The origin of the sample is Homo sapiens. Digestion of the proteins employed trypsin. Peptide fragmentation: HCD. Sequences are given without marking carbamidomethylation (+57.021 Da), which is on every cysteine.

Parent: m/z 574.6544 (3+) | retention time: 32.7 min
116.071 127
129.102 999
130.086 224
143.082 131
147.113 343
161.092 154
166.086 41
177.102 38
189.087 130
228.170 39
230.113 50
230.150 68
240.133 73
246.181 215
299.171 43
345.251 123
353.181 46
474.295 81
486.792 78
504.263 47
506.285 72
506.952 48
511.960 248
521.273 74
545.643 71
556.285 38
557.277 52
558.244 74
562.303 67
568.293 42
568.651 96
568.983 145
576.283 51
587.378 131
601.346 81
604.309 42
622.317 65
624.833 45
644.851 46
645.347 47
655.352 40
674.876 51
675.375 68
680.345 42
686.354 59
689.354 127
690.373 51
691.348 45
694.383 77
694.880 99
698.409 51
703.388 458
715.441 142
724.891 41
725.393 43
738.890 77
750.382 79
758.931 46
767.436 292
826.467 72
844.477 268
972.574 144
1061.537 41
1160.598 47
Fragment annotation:
y1-H2O+: 129.102
y1-NH3+: 130.086
y1+: 147.113
a2+: 161.092
b2+: 189.087
y2-H2O+: 228.170
int. TQ: 230.113
int. TK: 230.150
y2+: 246.181
b3-H2O+: 299.171
y3+: 345.251
y4+: 474.295
y8++: 486.792
b9++: 504.263
y13+++: 511.960
b5+: 521.273
y14+++: 545.643
b10++: 568.293
p-H2O+++: 568.651
p-NH3+++: 568.983
y5+: 587.378
y10++: 601.346
b6-H2O+: 604.309
b6+: 622.317
b11++: 624.833
y11++: 674.876
y11++ iso1: 675.375
b12-H2O++: 680.345
b12++: 689.354
y12-H2O++: 694.383
y12-NH3++: 694.880
y6-NH3+: 698.409
y12++: 703.388
y6+: 715.441
b13++: 738.890
b7+: 750.382
y13-NH3++: 758.931
y13++: 767.436
y7-H2O+: 826.467
y7+: 844.477
y8+: 972.574
Matches:
#1 STKGFTQKEQLEVVK | secure, 99%
Modified residues: none
Theoretical neutral mass: 1720.9359 Da
Error: +3.1 ppm
Explained intensity: 81%
Backbone bonds with an ion: 14 of 14
Protein match: Fanconi anemia group M protein (FANCM, Q8IYD8)
Residues: 516-530
Taxon: Homo sapiens
Precursor neutral mass: 1720.941 Da
Order not shown by the fragments: none